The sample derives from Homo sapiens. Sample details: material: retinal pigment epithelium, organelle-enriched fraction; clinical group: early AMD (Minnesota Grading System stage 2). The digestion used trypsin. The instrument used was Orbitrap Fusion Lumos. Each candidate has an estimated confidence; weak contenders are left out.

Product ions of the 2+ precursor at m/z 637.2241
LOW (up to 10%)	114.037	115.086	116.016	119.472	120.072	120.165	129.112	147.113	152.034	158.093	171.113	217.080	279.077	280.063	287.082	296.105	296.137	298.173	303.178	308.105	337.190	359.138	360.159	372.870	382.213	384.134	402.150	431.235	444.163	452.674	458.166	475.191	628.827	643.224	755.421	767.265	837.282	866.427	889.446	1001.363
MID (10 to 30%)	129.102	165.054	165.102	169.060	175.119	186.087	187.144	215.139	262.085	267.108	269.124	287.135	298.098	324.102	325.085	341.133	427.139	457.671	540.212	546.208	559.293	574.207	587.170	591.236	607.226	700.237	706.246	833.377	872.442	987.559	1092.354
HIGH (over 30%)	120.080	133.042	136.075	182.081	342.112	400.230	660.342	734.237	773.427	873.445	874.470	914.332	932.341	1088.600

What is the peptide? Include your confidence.
- FC(+57.02)EHC(+57.02)PTC(+57.02)Y, 95%

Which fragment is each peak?
182.08 (y1), 342.11 (y2), 540.21 (y4), 700.24 (y5), 308.11 (b2), 574.21 (b4), 734.24 (b5), 932.34 (b7), 1092.35 (b8), 324.10 (y2-18), 914.33 (b7-18), 457.67 (b7-18^2), 546.21 (a4), 706.25 (a5), 359.14 (C(+57.02)PT internal), 427.14 (C(+57.02)EH internal), 587.17 (C(+57.02)EHC(+57.02) internal), 120.08 (immonium F), 133.04 (immonium C(cam)), 136.08 (immonium Y)